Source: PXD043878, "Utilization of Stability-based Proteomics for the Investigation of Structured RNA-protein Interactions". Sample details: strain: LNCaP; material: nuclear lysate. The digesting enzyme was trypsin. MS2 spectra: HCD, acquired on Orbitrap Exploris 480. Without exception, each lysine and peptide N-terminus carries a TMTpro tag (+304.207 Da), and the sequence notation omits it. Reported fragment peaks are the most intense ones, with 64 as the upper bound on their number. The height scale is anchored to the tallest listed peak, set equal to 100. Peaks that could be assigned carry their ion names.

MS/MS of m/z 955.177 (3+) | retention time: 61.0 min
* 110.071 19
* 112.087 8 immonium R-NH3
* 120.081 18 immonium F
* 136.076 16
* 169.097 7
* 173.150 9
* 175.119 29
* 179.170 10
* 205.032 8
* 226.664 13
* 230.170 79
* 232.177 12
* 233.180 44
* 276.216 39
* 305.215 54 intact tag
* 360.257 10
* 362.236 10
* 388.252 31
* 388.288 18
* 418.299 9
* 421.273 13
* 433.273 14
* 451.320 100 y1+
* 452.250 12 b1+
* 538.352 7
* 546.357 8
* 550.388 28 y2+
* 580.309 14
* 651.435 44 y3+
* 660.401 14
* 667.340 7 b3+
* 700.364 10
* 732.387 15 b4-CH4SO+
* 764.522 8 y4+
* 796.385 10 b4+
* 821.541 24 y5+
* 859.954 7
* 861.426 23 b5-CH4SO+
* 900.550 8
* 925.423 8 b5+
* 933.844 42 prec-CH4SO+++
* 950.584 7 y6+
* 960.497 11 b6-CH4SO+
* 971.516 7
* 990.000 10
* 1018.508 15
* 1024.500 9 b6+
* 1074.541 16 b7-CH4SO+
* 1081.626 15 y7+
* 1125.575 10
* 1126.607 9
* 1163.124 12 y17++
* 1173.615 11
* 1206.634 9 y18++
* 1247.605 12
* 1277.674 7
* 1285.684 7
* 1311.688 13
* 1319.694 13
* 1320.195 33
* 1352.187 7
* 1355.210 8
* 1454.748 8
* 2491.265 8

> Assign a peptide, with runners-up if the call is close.
M(ox)SQEEVNVFRLEMEGITVK (99%)